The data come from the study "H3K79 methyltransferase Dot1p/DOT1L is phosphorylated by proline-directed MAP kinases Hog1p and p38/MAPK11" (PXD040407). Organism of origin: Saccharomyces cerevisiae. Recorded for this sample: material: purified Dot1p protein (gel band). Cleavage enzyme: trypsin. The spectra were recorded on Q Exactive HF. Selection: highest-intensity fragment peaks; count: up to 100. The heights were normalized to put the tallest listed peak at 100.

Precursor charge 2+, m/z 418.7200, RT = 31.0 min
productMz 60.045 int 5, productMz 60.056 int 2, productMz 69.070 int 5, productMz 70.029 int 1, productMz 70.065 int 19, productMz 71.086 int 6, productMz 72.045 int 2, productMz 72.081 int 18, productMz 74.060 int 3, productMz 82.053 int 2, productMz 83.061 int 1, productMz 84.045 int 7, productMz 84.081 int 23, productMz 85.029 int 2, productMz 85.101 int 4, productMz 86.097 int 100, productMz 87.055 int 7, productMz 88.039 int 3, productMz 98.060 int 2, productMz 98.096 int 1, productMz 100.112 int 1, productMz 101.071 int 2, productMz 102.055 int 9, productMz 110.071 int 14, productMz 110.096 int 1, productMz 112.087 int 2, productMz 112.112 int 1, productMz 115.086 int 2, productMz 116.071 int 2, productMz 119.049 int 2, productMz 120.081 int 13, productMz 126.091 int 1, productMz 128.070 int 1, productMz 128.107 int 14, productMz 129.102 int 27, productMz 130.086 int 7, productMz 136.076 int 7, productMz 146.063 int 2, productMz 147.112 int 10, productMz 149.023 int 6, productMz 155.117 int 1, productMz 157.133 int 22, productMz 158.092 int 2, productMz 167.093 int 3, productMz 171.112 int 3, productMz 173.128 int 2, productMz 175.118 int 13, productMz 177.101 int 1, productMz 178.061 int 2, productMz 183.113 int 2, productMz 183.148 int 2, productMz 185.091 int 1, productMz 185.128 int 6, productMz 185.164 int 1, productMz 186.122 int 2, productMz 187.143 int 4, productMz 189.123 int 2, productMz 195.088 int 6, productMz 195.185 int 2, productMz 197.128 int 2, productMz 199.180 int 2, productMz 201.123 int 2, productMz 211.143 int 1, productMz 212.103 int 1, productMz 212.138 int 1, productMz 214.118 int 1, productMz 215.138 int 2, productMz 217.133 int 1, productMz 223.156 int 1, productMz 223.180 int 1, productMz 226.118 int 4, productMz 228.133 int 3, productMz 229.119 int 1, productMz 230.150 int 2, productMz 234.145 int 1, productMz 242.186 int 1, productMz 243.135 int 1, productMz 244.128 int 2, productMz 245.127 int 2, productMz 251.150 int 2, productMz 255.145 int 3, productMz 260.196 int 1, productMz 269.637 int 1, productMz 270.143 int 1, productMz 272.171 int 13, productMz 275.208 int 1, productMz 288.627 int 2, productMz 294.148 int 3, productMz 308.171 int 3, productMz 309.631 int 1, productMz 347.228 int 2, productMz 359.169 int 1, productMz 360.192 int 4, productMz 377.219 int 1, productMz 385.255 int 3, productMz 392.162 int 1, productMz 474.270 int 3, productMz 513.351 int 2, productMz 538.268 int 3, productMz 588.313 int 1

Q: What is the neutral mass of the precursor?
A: First m/z − 1.00728, then × 2: 835.425 Da.

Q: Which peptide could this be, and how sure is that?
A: ALNPFM[Oxidation]K
Confidence in the match: high, 90%

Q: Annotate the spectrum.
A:
imm. L/I	86.097
y_1-H2O	129.102
imm. K-NH3	84.081
a_2	157.133
imm. P	70.065
imm. F	120.081
y_1	147.112
y_1-NH3	130.086
imm. N	87.055
b_2	185.128
y_4	538.268
y_2	294.148
y_4-CH4SO	474.270
y_2-CH4SO	230.150
y_5-CH4SO	588.313
int. NPF	359.169
int. PFM[Oxidation]	392.162
y_4++	269.637
y_3-CH4SO	377.219

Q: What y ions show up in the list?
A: y1, y2 and y4.